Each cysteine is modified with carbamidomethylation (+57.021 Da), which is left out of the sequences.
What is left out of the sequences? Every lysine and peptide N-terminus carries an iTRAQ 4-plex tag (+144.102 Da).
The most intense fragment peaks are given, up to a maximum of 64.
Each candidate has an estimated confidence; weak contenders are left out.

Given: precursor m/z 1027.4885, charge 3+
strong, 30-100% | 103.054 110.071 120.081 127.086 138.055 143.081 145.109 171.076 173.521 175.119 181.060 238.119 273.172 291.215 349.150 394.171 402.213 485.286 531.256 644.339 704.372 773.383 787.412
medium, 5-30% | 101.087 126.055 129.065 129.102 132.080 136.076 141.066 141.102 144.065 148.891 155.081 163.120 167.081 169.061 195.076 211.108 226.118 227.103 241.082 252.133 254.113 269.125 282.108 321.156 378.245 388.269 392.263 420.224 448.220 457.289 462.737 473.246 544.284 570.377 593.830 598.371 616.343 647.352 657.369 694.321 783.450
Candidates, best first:
1. QEELESTEVGVQGGAFEGTHM[Oxidation]GPFVER (90%)
Elemental formula: C129[13C]3H202N35[15N]O47S | Calculated mass: 3079.4315 Da | Mass error: +4.0 ppm | Explained intensity: 35% | Cleavages seen: 8 of 26 | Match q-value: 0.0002 | From protein: EH domain-containing protein 2 (EHD2, Q9NZN4) | Organism: Homo sapiens | Observed mass: 3079.444 Da
Annotated peaks:
110.071: imm(H)
120.081: imm(F)
145.109: tag ion
175.119: y1
273.172: b1
402.213: b2
531.256: b3
616.343: a4
644.339: b4
647.352: y5
704.372: y6
773.383: b5
787.412: y7-CH4SO

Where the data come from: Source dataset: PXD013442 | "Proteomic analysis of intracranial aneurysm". Sample from Homo sapiens. Sample conditions: material: brain vessel tissue; groups in itraq mix: control and three intracranial aneurysm subgroups (pooled). Peptides were generated by digestion with trypsin. The peptide ions were fragmented by HCD; the mass spectrometer was LTQ Orbitrap.